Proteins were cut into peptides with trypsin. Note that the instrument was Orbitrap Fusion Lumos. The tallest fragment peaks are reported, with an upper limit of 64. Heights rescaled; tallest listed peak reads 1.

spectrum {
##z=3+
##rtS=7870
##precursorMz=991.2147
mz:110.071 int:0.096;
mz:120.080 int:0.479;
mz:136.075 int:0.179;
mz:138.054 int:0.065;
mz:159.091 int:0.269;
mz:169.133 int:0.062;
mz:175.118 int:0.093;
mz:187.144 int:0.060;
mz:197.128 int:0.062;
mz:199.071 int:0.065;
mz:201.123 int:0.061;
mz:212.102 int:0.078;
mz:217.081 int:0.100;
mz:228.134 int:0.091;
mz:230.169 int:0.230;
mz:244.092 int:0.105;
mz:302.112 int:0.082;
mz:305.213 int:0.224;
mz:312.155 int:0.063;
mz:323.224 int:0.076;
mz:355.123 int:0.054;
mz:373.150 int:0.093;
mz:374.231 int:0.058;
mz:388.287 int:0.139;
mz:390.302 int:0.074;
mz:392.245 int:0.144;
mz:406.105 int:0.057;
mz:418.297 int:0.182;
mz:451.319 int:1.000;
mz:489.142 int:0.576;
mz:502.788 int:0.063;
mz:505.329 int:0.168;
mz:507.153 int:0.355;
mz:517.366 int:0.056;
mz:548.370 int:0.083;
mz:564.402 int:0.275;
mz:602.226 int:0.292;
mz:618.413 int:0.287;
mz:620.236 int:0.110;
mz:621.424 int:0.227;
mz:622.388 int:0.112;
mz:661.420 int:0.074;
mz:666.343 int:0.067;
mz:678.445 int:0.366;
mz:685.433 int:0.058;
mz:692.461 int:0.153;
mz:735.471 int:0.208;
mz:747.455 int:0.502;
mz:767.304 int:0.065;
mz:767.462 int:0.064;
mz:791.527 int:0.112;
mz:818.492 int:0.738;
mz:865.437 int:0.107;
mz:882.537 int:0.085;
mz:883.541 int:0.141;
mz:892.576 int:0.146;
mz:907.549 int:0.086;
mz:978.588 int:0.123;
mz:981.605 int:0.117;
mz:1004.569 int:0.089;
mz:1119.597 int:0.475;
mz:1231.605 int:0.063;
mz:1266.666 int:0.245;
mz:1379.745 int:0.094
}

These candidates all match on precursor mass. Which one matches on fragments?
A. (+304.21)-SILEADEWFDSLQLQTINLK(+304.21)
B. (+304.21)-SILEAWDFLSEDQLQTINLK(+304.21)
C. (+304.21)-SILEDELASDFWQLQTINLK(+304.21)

Answer: B

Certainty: almost certain
Peak assignments:
* 120.080 = F immonium
* 159.091 = W immonium
* 199.071 = int(SE-H2O)
* 201.123 = int(LS)
* 217.081 = int(SE)
* 228.134 = int(IN)
* 244.092 = int(DQ)
* 302.112 = int(WD)
* 305.213 = cleaved tag
* 373.150 = int(AWD)
* 392.245 = b1
* 451.319 = y1
* 505.329 = b2
* 564.402 = y2
* 618.413 = b3
* 622.388 = y8-H2O^2
* 661.420 = y3-NH3
* 678.445 = y3
* 747.455 = b4
* 791.527 = y4
* 818.492 = b5
* 892.576 = y5
* 1004.569 = b6
* 1119.597 = b7
* 1266.666 = b8
* 1379.745 = b9